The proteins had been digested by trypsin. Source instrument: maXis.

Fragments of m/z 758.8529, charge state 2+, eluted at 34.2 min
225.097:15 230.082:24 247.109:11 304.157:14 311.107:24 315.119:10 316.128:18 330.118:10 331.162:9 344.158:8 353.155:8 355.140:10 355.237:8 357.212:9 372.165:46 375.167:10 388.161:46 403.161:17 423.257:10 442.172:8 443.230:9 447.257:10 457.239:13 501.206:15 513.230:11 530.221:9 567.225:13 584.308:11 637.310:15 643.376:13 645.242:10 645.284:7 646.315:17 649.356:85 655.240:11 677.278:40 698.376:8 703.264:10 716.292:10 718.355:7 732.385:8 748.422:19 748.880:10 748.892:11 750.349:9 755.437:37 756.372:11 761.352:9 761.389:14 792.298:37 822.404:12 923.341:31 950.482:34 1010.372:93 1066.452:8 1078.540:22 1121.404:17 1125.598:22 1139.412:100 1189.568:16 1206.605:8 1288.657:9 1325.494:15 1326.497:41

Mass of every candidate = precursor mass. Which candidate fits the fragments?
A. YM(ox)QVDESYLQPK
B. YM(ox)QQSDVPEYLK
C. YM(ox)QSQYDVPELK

Choice B (YM(ox)QQSDVPEYLK). Matching the b and y ions to the spectrum gives 3 for A, 8 for B and 3 for C.

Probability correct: 0.99
Fragment matches:
423.257	y(3)
649.356	y(5)
748.422	y(6)
950.482	y(8)
1078.540	y(9)
1206.605	y(10)
311.107	b(2)
567.225	b(4)
1189.568	y(10)-17
247.109	b(2)-64
375.167	b(3)-64
750.349	precursor-17^2+